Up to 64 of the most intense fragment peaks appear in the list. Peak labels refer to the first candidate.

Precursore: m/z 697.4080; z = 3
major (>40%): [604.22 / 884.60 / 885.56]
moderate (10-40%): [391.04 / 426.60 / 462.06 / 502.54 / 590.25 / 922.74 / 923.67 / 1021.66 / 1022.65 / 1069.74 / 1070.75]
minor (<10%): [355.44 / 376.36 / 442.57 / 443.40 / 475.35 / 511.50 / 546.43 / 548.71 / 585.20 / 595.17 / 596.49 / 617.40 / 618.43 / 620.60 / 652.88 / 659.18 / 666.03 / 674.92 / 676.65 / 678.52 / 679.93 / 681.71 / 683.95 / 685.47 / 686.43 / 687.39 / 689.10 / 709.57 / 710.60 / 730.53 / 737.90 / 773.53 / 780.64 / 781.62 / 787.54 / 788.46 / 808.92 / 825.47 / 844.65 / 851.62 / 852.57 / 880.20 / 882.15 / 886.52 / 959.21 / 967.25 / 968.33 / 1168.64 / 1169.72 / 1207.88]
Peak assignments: 475.35 y5 | 546.43 y6 +A | 617.40 y7 +A | 730.53 y8 +L | 787.54 y9 +G | 884.60 y10 +P | 1021.66 y11 +H | 1168.64 y12 +F | 620.60 y13++ +A | 596.49 b4 | 709.57 b5 +I | 355.44 b5++ | 780.64 b6 +A | 391.04 b6++ | 851.62 b7 +A | 426.60 b7++ | 922.74 b8 +A | 462.06 b8++ | 1069.74 b9 +F | 604.22 b10++ +H | 737.90 b13++ +PGL | 502.54 y11-H2O++ | 511.50 a3 or y11++ | 788.46 y9 13C | 885.56 y10 13C
Candidate: (+229.16)-VLPGIAAAFHPGLAAAASAR
ID confidence: 99%
Theoretical neutral mass: 2089.1999 Da | Backbone bonds with an ion: 12 of 19

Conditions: The sample was taken from Homo sapiens. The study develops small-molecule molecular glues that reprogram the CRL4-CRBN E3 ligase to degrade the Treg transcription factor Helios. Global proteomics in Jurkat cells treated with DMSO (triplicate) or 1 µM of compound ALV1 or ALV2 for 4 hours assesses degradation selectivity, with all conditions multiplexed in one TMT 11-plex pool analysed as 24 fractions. Sample details: run type: fraction series; strain: Jurkat; material: cells; health: T-cell acute lymphoblastic leukemia cell line; time: 4 hours; tmt channels: vehicle (DMSO) x3, ALV1 1 µM, ALV2 1 µM; fraction: 20. Enzymatic digestion was performed using trypsin. Instrument: Orbitrap Fusion Lumos, CID. Fragment m/z values are accurate only to about 0.5.